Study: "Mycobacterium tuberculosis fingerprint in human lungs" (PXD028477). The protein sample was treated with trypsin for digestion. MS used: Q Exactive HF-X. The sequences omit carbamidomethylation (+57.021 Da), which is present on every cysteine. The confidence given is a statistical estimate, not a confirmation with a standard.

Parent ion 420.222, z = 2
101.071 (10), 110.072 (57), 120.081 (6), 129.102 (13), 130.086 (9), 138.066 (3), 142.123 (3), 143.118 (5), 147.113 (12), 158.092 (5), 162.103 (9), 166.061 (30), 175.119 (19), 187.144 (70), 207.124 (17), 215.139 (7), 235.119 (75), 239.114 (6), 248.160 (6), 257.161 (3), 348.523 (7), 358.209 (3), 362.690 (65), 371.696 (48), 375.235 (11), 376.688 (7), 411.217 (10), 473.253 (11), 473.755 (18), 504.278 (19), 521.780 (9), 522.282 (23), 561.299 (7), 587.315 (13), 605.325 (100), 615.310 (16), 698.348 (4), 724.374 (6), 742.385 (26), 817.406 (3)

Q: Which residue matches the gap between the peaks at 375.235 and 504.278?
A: The peaks are 129.043 apart, matching glutamate (E) with residue mass 129.043.

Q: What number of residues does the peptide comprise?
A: 7 residues in total.

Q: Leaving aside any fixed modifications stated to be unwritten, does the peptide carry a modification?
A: No.

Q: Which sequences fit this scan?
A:
#1 PHTETVR, firm

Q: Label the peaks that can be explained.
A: immonium H (110.072), y1-NH3 (158.092), y1 (175.119), a2 (207.124), b2 (235.119), internal-HT (239.114), y2-NH3 (257.161), y3-NH3 (358.209), y6-H2O(2+) (362.690), y6(2+) (371.696), y3 (375.235), p-H2O(2+) (411.217), y4 (504.278), y5-H2O (587.315), y5 (605.325), y6-H2O (724.374), y6 (742.385)

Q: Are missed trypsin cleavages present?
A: None.